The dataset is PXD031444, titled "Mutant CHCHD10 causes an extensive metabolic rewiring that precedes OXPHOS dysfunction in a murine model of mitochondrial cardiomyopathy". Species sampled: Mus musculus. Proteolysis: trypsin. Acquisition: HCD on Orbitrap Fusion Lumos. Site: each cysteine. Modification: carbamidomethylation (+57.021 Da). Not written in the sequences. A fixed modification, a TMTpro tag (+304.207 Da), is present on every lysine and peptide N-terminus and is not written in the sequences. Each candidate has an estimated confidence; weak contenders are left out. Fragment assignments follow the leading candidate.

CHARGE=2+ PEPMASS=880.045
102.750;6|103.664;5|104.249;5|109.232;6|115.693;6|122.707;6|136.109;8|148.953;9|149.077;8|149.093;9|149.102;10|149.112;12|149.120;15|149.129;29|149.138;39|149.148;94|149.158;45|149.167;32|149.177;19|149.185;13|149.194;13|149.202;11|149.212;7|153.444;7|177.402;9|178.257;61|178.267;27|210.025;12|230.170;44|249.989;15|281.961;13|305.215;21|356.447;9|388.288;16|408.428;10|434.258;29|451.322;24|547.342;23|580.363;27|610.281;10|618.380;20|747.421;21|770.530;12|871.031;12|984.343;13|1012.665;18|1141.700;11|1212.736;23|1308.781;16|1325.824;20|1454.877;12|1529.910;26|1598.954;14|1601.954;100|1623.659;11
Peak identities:
* 305.215 = whole tag
* 434.258 = b1
* 451.322 = y1
* 547.342 = b2
* 580.363 = y2
* 618.380 = b3
* 747.421 = b4
* 871.031 = parent-H2O 2+
* 1012.665 = y3
* 1141.700 = y4
* 1212.736 = y5
* 1308.781 = b6
* 1325.824 = y6
Rank 1: ELAEKEK - about even, 50% or EIAEKEK - about even, 50%
Leucine and isoleucine cannot be told apart here.
Observed mass: 1758.075 Da